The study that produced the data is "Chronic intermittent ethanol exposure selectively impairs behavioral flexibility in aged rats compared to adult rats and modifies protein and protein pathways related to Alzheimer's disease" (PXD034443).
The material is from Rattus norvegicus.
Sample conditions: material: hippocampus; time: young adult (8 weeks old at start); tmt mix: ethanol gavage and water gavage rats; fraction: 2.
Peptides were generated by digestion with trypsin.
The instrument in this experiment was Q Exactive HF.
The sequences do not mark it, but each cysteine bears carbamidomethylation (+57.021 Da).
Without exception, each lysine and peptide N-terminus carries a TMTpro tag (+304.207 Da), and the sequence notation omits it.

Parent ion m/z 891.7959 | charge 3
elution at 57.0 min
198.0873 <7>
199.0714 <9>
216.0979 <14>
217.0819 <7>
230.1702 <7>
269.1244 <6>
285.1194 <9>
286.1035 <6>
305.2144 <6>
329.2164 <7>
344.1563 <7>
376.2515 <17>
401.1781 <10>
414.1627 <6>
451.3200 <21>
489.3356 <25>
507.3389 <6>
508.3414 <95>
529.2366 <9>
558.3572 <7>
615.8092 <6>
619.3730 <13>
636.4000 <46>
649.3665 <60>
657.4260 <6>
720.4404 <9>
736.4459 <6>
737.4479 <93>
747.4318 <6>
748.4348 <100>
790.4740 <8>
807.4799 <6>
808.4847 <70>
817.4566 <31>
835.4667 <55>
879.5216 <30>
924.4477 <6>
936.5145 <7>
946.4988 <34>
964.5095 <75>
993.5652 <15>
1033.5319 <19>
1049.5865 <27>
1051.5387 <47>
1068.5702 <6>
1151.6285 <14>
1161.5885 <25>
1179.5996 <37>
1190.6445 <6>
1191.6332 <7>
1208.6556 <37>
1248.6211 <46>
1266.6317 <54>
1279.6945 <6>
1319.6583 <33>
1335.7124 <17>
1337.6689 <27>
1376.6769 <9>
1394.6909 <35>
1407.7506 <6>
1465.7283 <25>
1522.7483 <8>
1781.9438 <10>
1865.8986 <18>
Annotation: 451.32 -> y1 +K, 508.34 -> y2 +G, 636.40 -> y3 +Q, 737.45 -> y4 +T, 808.48 -> y5 +A, 879.52 -> y6 +A, 993.57 -> y7 +N, 1151.63 -> y9 +TG, 1208.66 -> y10 +G, 1279.69 -> y11 +A, 1407.75 -> y13 +AG, 376.25 -> b1 +A, 489.34 -> b2 +L, 649.37 -> b3 +C, 748.43 -> b4 +V, 835.47 -> b5 +S, 964.51 -> b6 +E, 1051.54 -> b7 +S, 1179.60 -> b8 +Q, 1266.63 -> b9 +S, 1337.67 -> b10 +A, 1394.69 -> b11 +G, 1465.73 -> b12 +A, 1522.75 -> b13 +G, 1865.90 -> b17, 619.37 -> y3-NH3, 790.47 -> y5-H2O, 1190.64 -> y10-H2O, 1191.63 -> y10-NH3, 817.46 -> b5-H2O, 946.50 -> b6-H2O, 1033.53 -> b7-H2O, 1161.59 -> b8-H2O, 1248.62 -> b9-H2O, 1319.66 -> b10-H2O, 1376.68 -> b11-H2O, 720.44 -> a4, 936.51 -> a6, 198.09 -> internal-SQ-H2O, 199.07 -> internal-SE-H2O, 216.10 -> internal-SQ, 217.08 -> internal-SE, 344.16 -> internal-QSAG, 305.21 -> cleaved tag
Putative peptide: ALCVSESQSAGAGTGNAATQGK
Assignment confidence: near certain
Modified residues: only the fixed ones
Molecular formula: C97[13C]14H187N29[15N]4O40S
Monoisotopic mass: 2672.3685 Da
Bonds covered: 20 of 21
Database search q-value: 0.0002
Order taken from the database: T14-G15